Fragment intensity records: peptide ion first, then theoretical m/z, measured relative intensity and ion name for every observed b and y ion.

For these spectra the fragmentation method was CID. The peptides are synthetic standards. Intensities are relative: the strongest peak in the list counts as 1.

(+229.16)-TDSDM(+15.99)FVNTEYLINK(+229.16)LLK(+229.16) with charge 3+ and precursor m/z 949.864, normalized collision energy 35
602.444:1.00 <y3>
648.304:1.00 <b4>
1100.644:1.00 <y14²⁺>
376.276:0.67 <y1>
446.245:0.67 <b2>
904.058:0.67 <y11²⁺>
1073.745:0.67 <y5>
1123.574:0.67 <b15²⁺>
1180.116:0.67 <b16²⁺>
1186.829:0.67 <y6>
489.360:0.33 <y2>
731.992:0.33 <y8²⁺>
1201.674:0.33 <y16²⁺>
1236.658:0.33 <b17²⁺>

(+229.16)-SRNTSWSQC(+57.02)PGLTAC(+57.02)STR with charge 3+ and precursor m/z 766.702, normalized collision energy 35
745.854:1.00 <b11²⁺>
962.472:0.06 <y9>
668.817:0.04 <b9²⁺>
588.802:0.02 <b8²⁺>
695.314:0.02 <y6>
717.343:0.02 <b10²⁺>
802.396:0.01 <b12²⁺>
865.420:0.01 <y8>
888.438:0.01 <b14²⁺>
961.505:0.01 <b6>
1062.494:0.01 <b17²⁺>

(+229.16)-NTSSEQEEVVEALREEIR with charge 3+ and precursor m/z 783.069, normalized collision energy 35
1030.503:1.00 <b16²⁺>
748.367:0.29 <b5>
288.203:0.20 <y2>
671.870:0.10 <y11²⁺>
965.981:0.08 <b15²⁺>
1002.498:0.08 <y17²⁺>
1087.045:0.08 <b17²⁺>
607.349:0.07 <y10²⁺>
1134.511:0.07 <b8>
443.759:0.06 <y7²⁺>
901.460:0.06 <b14²⁺>
619.325:0.05 <b4>
800.420:0.05 <y13²⁺>
876.426:0.05 <b6>
546.288:0.04 <y4>
702.389:0.04 <y5>
951.974:0.04 <y16²⁺>
1005.469:0.04 <b7>
417.246:0.03 <y3>
445.261:0.03 <b2>
532.293:0.03 <b3>
736.391:0.03 <y12²⁺>
815.473:0.03 <y6>
908.458:0.03 <y15²⁺>
344.213:0.02 <b1>
1233.580:0.02 <b9>
1461.691:0.02 <b11>
508.280:0.01 <y8²⁺>
864.942:0.01 <y14²⁺>
1015.553:0.01 <y8>
1114.621:0.01 <y9>
1332.648:0.01 <b10>

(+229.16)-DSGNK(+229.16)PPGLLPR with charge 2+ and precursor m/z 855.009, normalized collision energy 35
682.914:1.00 <y11²⁺>
749.467:0.31 <y7>
719.427:0.20 <b10²⁺>
960.551:0.18 <b5>
662.885:0.13 <b9²⁺>
1364.821:0.07 <y11>
345.197:0.05 <b1>
1437.847:0.05 <b10>
553.866:0.04 <y8²⁺>
603.294:0.04 <b4>
606.343:0.04 <b8²⁺>
652.414:0.04 <y6>
1106.725:0.04 <y8>
1324.763:0.04 <b9>
1534.899:0.04 <b11>
639.398:0.03 <y10²⁺>
767.953:0.03 <b11²⁺>
1154.657:0.03 <b7>
272.172:0.02 <y2>
385.256:0.02 <y3>
555.361:0.02 <y5>
577.832:0.02 <b7²⁺>
1057.604:0.02 <b6>
1277.789:0.02 <y10>
432.229:0.01 <b2>
498.340:0.01 <y4>
529.306:0.01 <b6²⁺>
610.887:0.01 <y9²⁺>
1211.678:0.01 <b8>
1220.768:0.01 <y9>

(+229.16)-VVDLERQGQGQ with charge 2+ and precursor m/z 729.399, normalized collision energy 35
543.334:1.00 <b3>
915.464:0.96 <y8>
673.338:0.23 <y6>
1129.560:0.15 <y10>
329.239:0.12 <b1>
1030.491:0.09 <y9>
428.307:0.08 <b2>
802.380:0.05 <y7>
458.236:0.02 <y8²⁺>
471.285:0.02 <b6²⁺>
656.418:0.02 <b4>
785.461:0.02 <b5>